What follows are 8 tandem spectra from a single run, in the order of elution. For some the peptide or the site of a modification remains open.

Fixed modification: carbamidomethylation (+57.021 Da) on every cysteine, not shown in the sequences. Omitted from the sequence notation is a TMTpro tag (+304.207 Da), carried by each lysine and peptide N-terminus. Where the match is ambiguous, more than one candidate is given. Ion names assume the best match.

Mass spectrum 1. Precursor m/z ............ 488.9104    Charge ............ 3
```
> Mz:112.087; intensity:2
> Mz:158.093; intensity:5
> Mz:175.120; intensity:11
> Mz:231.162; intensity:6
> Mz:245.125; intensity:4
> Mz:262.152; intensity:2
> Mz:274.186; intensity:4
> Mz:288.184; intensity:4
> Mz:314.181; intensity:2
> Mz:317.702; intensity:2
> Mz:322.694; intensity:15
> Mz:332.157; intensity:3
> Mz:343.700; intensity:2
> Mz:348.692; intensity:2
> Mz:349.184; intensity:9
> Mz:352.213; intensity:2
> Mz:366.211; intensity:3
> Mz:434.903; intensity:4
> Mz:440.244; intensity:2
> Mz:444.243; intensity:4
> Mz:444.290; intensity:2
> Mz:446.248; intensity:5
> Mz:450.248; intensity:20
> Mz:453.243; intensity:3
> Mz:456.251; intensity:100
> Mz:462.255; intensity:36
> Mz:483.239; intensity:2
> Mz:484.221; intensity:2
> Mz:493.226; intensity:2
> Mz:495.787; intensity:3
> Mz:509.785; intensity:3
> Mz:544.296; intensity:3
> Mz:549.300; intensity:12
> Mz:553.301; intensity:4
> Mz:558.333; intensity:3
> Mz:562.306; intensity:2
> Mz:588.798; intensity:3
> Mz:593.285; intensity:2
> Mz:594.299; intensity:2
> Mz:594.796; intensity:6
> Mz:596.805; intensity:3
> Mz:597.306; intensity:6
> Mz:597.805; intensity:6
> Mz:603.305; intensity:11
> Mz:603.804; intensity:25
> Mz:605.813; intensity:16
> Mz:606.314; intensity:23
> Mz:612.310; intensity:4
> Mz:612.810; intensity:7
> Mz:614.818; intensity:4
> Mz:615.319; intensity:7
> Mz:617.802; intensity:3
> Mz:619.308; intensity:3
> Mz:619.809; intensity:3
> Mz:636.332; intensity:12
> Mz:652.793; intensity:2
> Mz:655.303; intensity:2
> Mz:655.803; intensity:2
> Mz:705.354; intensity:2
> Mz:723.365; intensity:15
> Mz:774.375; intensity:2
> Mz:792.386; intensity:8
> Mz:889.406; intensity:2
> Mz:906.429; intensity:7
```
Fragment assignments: 456.25 precursor-H3PO4(3+), 723.37 y7, 322.69 b3-H3PO4(2+), 549.30 y5, 636.33 y6, 175.12 y1, 349.18 y3, 792.39 y8-H3PO4, 906.43 y9-H3PO4, 231.16 b1(2+), 158.09 y1-NH3, 288.18 b2(2+), 245.13 y2-NH3, 553.30 b8-H3PO4(2+), 558.33 b2-NH3, 332.16 y3-NH3, 366.21 b4-H3PO4(2+), 453.24 b6-H3PO4(2+), 509.79 b7-H3PO4(2+), 619.31 y6-NH3, 705.35 y7-H2O, 112.09 Imm-R-NH3, 262.15 y2, 593.29 b8-H2O(2+), 483.24 precursor-NH3(3+), 493.23 b6-H2O(2+)
Suggested sequence: RNS[Phospho]SSSLSSR [confident]
Calculated mass: 1463.7054 Da
Explained intensity: 51%
Source protein: Rho GTPase-activating protein 7 (Dlc1, Q9R0Z9)

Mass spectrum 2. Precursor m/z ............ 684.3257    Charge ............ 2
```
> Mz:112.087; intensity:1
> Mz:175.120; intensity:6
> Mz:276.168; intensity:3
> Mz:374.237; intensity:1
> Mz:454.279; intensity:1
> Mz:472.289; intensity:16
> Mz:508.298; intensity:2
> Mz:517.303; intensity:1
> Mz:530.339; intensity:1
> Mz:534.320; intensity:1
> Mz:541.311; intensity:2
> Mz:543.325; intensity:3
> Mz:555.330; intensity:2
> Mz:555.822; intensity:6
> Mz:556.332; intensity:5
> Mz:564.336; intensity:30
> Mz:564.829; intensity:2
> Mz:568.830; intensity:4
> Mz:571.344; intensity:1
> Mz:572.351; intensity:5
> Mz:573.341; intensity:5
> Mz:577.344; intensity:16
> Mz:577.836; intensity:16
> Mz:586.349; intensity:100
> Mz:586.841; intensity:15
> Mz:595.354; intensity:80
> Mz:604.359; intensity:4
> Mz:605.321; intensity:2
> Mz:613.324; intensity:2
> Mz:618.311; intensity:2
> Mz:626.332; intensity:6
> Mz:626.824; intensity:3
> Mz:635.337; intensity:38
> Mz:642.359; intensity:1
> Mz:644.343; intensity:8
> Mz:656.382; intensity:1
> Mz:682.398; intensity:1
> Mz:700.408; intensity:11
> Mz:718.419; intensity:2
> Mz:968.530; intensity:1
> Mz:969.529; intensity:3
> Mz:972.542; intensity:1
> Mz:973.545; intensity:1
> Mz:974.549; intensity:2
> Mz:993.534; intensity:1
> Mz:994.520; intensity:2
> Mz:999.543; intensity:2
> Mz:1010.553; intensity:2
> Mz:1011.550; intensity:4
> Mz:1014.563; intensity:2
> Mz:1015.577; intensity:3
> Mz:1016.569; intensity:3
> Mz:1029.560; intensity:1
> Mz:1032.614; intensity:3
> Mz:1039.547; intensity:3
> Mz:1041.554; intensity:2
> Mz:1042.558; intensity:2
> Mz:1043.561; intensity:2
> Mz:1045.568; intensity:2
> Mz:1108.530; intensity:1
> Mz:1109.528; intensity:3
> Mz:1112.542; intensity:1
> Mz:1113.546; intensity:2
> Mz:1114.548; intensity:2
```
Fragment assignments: 635.34 precursor-H3PO4(2+), 472.29 y4, 175.12 y1, 276.17 y2, 541.31 y5-H3PO4, 994.52 b6-H3PO4, 642.36 y6-H3PO4, 112.09 Imm-R-NH3, 454.28 y4-H2O, 530.34 b2-H3PO4
Suggested sequence: S[Phospho]RTS[Phospho]PVTR [confident]
Calculated mass: 1366.6332 Da
Explained intensity: 16%
Source protein: Serine/arginine repetitive matrix protein 2 (Srrm2, Q8BTI8)

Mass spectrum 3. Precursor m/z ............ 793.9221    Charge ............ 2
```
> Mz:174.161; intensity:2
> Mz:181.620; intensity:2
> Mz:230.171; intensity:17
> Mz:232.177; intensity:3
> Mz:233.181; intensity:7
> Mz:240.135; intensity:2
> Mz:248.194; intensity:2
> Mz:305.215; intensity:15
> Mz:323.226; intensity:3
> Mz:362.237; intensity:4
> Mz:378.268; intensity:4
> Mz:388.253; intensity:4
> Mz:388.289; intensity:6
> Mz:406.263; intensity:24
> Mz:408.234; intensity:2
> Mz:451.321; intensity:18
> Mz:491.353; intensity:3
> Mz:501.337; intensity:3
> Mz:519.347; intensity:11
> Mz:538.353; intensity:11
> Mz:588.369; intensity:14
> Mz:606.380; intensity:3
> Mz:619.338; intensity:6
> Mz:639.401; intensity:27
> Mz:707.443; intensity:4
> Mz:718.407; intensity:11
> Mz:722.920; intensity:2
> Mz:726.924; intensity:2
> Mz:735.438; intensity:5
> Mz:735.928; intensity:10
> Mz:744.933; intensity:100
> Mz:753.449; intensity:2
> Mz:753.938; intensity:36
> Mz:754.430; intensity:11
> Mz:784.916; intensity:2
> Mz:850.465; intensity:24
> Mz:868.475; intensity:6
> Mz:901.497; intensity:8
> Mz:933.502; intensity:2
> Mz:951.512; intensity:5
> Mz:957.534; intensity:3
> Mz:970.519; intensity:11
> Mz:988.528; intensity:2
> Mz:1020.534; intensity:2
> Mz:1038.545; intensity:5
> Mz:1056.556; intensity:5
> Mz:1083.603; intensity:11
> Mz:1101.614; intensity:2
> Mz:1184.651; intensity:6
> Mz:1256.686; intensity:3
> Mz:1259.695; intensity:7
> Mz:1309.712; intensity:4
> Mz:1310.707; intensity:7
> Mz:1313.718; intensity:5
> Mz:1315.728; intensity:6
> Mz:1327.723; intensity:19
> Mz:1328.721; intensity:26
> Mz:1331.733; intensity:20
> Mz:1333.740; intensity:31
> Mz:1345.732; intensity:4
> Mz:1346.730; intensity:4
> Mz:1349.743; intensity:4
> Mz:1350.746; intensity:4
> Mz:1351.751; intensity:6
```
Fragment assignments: 744.93 precursor-H3PO4(2+), 639.40 y3, 850.47 b5-H3PO4, 406.26 b1, 451.32 y1, 305.22 intact tag, 588.37 b3-H3PO4, 538.35 y2, 754.43 y4, 1083.60 y7-H3PO4, 519.35 b2, 970.52 y6-H3PO4, 901.50 y5, 735.44 b4-H3PO4, 1038.55 b7-H3PO4, 951.51 b6-H3PO4, 378.27 a1, 491.35 a2, 501.34 b2-H2O, 784.92 precursor-H2O(2+)
Suggested sequence: TLS[Phospho]FDTSK [confident]
Calculated mass: 1585.8250 Da
Explained intensity: 50%
Source protein: Rab11 family-interacting protein 2 (Rab11fip2, G3XA57)

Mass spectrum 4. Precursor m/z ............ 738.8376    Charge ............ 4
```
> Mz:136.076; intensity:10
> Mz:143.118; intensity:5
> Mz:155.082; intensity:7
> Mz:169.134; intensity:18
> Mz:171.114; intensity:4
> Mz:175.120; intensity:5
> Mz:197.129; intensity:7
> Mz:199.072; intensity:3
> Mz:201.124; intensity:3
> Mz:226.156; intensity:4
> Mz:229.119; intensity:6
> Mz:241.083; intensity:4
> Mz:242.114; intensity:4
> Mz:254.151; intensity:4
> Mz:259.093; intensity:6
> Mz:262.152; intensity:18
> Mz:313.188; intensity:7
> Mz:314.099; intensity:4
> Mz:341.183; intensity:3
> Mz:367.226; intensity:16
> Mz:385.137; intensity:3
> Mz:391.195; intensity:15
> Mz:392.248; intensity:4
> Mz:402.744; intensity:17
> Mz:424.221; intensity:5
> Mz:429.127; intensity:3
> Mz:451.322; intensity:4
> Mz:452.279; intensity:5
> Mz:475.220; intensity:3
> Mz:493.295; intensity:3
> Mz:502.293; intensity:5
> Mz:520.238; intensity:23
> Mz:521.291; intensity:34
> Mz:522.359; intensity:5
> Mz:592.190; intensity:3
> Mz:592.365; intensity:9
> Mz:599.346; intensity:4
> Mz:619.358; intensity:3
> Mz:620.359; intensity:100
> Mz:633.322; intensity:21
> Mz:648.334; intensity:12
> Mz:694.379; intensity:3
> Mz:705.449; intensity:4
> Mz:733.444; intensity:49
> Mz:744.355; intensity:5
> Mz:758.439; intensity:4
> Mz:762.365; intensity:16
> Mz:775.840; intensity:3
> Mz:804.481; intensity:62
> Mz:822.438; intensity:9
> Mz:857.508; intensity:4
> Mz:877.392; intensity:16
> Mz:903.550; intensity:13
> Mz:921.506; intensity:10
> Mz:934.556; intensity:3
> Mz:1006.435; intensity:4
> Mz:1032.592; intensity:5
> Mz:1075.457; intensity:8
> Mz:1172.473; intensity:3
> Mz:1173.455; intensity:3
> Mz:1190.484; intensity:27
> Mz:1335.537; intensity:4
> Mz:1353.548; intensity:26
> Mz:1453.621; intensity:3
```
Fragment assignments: 620.36 b3, 804.48 b5, 733.44 b4, 521.29 b2, 1190.48 y10-H3PO4, 1353.55 y11-H3PO4, 520.24 y4, 633.32 y5, 169.13 int. PV-CO, 262.15 y2, 877.39 y7, 762.37 y6, 391.20 y3, 903.55 b6, 136.08 Imm-Y, 592.37 a3, 1075.46 y9-H3PO4, 155.08 int. GP, 197.13 int. PV, 259.09 int. EE, 229.12 int. EV, 143.12 int. AV-CO, 175.12 y1, 1032.59 b7, 744.36 y6-H2O, 254.15 int. GPV, 392.25 b1, 171.11 int. AV, 242.11 int. SGP, 241.08 int. EE-H2O, 1006.44 y8, 705.45 a4, 201.12 int. EV-CO, 341.18 int. SGPV, 493.30 a2, 475.22 int. PVYD
Suggested sequence: SEVIAVEESGPVYDS[Phospho]EDELEESR [confident]
Calculated mass: 2951.3133 Da
Explained intensity: 78%
Source protein: Capping protein inhibiting regulator of actin like (Cracdl, E9Q3M9)

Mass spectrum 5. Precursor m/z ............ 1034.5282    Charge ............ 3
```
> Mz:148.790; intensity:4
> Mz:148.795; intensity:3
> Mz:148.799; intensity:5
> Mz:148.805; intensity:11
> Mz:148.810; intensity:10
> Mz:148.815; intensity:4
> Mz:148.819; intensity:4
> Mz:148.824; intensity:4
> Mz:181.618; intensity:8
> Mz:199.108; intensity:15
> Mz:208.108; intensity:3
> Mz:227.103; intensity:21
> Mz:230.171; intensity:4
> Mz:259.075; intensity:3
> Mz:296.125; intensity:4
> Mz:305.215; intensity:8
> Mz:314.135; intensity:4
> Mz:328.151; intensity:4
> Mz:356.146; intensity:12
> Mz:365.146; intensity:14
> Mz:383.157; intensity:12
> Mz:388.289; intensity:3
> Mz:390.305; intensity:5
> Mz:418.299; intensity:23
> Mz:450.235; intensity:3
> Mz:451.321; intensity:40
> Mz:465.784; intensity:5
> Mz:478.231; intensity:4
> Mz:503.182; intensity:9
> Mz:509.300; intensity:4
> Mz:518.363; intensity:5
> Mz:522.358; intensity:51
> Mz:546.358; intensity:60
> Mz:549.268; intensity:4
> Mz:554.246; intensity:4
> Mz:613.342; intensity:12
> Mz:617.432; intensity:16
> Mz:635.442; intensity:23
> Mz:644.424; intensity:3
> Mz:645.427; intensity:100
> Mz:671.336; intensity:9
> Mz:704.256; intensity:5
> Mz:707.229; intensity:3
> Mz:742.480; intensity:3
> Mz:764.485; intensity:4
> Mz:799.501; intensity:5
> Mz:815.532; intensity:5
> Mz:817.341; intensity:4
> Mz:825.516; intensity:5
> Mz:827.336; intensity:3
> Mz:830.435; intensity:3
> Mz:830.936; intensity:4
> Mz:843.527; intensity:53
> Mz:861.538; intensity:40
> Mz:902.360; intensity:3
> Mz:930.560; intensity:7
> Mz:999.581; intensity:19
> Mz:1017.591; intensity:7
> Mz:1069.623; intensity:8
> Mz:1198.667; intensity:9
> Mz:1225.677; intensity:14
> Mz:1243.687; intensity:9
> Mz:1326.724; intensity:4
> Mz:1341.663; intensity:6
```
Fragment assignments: 645.43 b3, 546.36 b2, 843.53 b5, 522.36 y2, 451.32 y1, 861.54 y5, 418.30 b1, 635.44 y3, 227.10 int. PE, 617.43 a3, 199.11 int. PT, 356.15 int. PEE, 503.18 int. PEEM[Oxidation], 1243.69 y9-H3PO4, 671.34 y9(2+), 1198.67 b8, 305.22 intact tag, 1069.62 b7, 930.56 y6-H3PO4, 1017.59 y7-H3PO4, 1341.66 y9, 825.52 b5-H2O, 465.78 y6-H3PO4(2+), 815.53 a5, 390.31 a1, 518.36 a2, 704.26 int. PEEM[Oxidation]SN, 314.14 int. PES, 764.49 y4, 296.13 int. PES-H2O, 509.30 y7-H3PO4(2+), 328.15 int. TPE, 554.25 int. PTPEE, 707.23 int. PESS[Phospho]PE, 742.48 b4
Suggested sequence: LQVPTPEEM[Oxidation]SNLTPESS[Phospho]PELAK [confident]
Calculated mass: 3100.5536 Da
Explained intensity: 77%
Source protein: Serine/threonine-protein kinase BRSK2 (Brsk2, Q69Z98)

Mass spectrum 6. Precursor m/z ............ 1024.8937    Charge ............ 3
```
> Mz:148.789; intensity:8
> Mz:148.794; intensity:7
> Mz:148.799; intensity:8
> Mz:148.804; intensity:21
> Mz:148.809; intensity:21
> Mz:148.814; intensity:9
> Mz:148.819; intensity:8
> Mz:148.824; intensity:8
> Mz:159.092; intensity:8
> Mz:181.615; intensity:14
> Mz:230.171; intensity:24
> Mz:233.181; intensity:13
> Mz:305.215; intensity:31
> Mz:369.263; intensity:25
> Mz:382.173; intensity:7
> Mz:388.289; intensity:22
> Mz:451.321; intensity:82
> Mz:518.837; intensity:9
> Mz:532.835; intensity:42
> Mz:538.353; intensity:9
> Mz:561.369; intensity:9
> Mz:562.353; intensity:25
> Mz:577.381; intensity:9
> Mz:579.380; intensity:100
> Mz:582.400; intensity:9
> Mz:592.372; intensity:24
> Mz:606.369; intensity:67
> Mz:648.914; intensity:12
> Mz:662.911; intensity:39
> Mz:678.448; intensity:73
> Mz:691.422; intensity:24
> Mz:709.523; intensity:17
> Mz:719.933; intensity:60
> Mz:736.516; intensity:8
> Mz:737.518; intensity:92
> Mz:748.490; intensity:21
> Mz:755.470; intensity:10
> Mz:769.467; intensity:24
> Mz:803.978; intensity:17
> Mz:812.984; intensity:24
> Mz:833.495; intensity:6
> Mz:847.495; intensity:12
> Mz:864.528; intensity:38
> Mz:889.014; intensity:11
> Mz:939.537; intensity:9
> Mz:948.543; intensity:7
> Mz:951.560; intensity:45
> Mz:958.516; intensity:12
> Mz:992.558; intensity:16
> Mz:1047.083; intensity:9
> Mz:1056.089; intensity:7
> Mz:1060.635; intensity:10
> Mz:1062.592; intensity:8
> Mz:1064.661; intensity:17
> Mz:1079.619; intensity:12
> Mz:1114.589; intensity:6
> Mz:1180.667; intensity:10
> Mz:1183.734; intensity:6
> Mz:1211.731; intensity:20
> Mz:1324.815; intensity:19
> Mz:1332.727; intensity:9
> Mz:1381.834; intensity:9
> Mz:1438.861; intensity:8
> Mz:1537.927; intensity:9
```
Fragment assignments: 579.38 y2, 737.52 b1, 451.32 y1, 678.45 y3, 606.37 b5(2+), 719.93 b8(2+), 951.56 y5, 532.84 b4(2+), 662.91 b6(2+), 864.53 y4, 305.22 intact tag, 369.26 b1(2+), 562.35 y2-NH3, 691.42 b7(2+), 812.98 b10(2+), 769.47 b9(2+), 1211.73 b5, 1324.82 b6, 803.98 b10-H2O(2+), 709.52 a1, 1064.66 b4, 1079.62 y6, 847.50 y4-NH3, 1180.67 y7, 561.37 y2-H2O, 1381.83 b7, 1537.93 b9, 1438.86 b8, 1062.59 y6-NH3, 159.09 Imm-W, 1056.09 b15-H3PO4(2+), 948.54 b13-H3PO4(2+), 1183.73 a5
Suggested sequence: KPTEFIGGVSS[Phospho]TTQSWVQK [possible]; or KPTEFIGGVS[Phospho]STTQSWVQK [possible]
The peaks do not settle the modification site.
Source protein: Band 4.1-like protein 3 (Epb41l3, Q9WV92)

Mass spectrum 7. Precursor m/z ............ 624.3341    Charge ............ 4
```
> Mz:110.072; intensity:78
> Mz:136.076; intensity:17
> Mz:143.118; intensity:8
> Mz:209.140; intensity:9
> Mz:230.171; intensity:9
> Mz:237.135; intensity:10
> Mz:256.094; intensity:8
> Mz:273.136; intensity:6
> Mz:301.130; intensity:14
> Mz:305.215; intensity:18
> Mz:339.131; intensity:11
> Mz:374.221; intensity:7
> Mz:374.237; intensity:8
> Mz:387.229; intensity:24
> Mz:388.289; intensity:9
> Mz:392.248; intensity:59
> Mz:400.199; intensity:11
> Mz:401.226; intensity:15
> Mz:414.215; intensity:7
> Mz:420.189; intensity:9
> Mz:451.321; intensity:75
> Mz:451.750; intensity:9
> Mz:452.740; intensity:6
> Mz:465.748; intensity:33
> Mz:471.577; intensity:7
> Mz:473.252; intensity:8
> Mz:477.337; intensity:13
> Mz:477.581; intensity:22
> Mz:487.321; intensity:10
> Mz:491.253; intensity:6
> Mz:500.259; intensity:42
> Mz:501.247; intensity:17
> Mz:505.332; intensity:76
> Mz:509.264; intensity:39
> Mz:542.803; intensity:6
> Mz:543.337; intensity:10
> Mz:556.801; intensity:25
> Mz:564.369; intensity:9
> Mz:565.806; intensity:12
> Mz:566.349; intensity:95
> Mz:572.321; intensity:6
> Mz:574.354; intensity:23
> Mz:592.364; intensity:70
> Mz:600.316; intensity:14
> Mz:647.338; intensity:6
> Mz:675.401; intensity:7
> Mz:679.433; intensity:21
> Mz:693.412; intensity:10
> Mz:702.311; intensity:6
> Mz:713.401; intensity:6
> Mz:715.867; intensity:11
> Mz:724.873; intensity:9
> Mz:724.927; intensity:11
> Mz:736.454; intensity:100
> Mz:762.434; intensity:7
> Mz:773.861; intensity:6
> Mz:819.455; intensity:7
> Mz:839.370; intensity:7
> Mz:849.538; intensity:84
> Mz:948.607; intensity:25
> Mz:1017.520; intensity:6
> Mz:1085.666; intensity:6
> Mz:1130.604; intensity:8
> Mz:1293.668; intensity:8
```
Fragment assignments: 736.45 y4, 566.35 y2, 849.54 y5, 110.07 Imm-H, 505.33 b2, 451.32 y1, 592.36 b3, 392.25 b1, 948.61 y6, 574.35 b3-H2O, 679.43 y3, 305.22 intact tag, 501.25 int. SLYH, 136.08 Imm-Y, 301.13 int. YH, 477.34 a2, 724.93 y10(2+), 400.20 int. YHV, 543.34 y7(2+), 487.32 b2-H2O, 237.14 int. HV, 693.41 b4, 564.37 a3, 209.14 int. HV-CO, 724.87 b11-H3PO4(2+), 675.40 b4-H2O, 414.22 int. LYH, 762.43 b5-H3PO4, 819.46 b6-H3PO4, 773.86 b11(2+), 273.14 int. YH-CO, 1085.67 y7
Suggested sequence: SLSTS[Phospho]GESLYHVLGLDK [probable]; or SLSTSGES[Phospho]LYHVLGLDK [unlikely]
The peaks do not settle the modification site.
Calculated mass: 2493.3013 Da
Explained intensity: 70%
Source protein: DnaJ homolog subfamily C member 5 (Dnajc5, P60904)

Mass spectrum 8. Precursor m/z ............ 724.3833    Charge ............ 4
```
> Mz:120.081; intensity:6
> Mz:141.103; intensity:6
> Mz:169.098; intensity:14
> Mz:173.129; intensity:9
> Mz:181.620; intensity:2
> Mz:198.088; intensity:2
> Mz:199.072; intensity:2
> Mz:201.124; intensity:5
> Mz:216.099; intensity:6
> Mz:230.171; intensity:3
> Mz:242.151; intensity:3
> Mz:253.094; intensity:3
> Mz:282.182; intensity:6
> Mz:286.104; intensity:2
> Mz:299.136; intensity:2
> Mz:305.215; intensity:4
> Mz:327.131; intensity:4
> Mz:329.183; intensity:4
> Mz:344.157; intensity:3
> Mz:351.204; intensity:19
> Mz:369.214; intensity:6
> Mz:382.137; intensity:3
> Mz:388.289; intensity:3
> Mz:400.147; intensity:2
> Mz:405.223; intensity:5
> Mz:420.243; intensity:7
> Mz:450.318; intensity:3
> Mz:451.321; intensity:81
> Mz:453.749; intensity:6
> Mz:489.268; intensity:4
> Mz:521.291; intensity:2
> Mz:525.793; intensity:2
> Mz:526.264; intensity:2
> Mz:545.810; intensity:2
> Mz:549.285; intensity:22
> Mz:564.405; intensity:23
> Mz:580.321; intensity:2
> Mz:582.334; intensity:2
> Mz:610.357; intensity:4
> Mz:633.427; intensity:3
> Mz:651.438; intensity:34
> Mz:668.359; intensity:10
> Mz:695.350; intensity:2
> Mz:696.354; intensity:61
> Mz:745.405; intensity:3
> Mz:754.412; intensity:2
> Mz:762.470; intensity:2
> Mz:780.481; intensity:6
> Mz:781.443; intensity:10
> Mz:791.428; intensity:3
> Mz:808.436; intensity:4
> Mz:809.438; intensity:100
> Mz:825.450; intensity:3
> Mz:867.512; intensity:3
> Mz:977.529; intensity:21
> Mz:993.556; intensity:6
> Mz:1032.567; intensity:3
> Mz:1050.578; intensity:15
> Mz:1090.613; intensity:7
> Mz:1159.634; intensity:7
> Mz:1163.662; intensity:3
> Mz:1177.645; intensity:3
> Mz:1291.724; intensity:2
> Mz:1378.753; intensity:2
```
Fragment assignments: 809.44 b4, 451.32 y1, 696.35 b3, 651.44 y3, 564.41 y2, 549.29 b2, 977.53 b6, 1050.58 y8-H3PO4, 169.10 int. PA, 668.36 a3, 781.44 a4, 173.13 int. LS-CO, 420.24 b1, 1159.63 b8-H2O, 1090.61 b7, 993.56 y7-H3PO4, 120.08 Imm-F, 282.18 int. LPA, 780.48 y4, 216.10 int. QS, 141.10 int. PA-CO, 369.21 int. PALS, 201.12 int. LS, 329.18 int. SLQ, 305.22 intact tag, 610.36 int. PALSLQ, 1163.66 y9-H3PO4, 791.43 b4-H2O, 344.16 int. QSGA, 242.15 int. LQ, 1177.65 b8, 867.51 y5, 633.43 y3-H2O, 521.29 a2, 1291.72 y11-H3PO4, 762.47 y4-H2O, 582.33 y9-H3PO4(2+), 1378.75 y12-H3PO4, 695.35 y11(2+), 525.79 y8-H3PO4(2+), 198.09 int. QS-H2O
Suggested sequence: DEFLPALSLQSGALGGS[Phospho]SESLK [probable]; or DEFLPALSLQSGALGGSS[Phospho]ESLK [unlikely]
The peaks do not settle the modification site.
Calculated mass: 2893.4971 Da
Explained intensity: 86%
Source protein: Ankyrin-2 (Ank2, Q8C8R3)

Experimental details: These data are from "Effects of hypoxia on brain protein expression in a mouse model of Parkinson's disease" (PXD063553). Taxon: Mus musculus. The study tests whether chronic continuous hypoxia (11% oxygen) prevents neurodegeneration in a mouse Parkinson's disease model made by intrastriatal injection of alpha-synuclein preformed fibrils, with alpha-synuclein monomer as the control. Substantia nigra proteomes and phosphoproteomes from four groups (monomer or fibril injection, each under normoxia or hypoxia) were quantified by TMTpro multiplexing. Experimental condition: strain: C57BL/6J; material: substantia nigra; extract: phosphopeptide enrichment (Fe-NTA); method: TMTpro multiplex, Orbitrap LC-MS/MS; mixed conditions: alpha-synuclein monomer or preformed fibril injection, normoxia (21% oxygen) or hypoxia (11% oxygen). The digestion used trypsin. Ion dissociation was performed by HCD.